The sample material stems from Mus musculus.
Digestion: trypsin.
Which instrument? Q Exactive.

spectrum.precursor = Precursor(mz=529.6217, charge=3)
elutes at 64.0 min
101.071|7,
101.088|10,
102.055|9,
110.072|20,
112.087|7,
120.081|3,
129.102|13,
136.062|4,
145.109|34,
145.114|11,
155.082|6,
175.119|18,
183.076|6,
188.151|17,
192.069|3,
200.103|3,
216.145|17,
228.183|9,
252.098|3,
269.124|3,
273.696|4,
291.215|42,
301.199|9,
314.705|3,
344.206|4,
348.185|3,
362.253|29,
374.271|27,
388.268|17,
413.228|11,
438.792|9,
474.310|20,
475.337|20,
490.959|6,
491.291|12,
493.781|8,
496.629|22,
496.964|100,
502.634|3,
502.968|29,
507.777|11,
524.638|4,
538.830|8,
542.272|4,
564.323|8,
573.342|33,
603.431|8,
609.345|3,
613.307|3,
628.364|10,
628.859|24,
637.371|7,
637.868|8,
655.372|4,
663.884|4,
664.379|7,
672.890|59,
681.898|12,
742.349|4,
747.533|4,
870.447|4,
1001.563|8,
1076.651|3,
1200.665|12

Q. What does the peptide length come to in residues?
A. 10 residues long.

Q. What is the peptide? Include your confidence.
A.
1) [iTRAQ4plex]-AQS[Phospho]EAEK[iTRAQ4plex]LAK[iTRAQ4plex]	0.99

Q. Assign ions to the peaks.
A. 101.071 -> imm Q | 102.055 -> imm E | 145.109 -> cleaved tag | 188.151 -> a1 | 216.145 -> b1 | 291.215 -> y1 | 344.206 -> b2 | 362.253 -> y2 | 374.271 -> y4(2+) | 413.228 -> b3-H3PO4 | 438.792 -> y5(2+) | 474.310 -> y6(2+) | 475.337 -> y3 | 496.964 -> precursor-H3PO4(3+) | 507.777 -> b7-H3PO4(2+) | 538.830 -> y7(2+) | 542.272 -> b4-H3PO4 | 564.323 -> b8-H3PO4(2+) | 573.342 -> y8-H3PO4(2+) | 613.307 -> b8(2+) | 637.371 -> y9-H3PO4(2+) | 637.868 -> y9-H3PO4(2+) iso1 | 742.349 -> b6-H3PO4 | 747.533 -> y4 | 1076.651 -> y7

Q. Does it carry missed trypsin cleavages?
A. Number missed: 1, directly after K7.

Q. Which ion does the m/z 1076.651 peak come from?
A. m/z 1076.651 is identified as y7, representing the last 7 residues (EAEKLAK), charge 1+.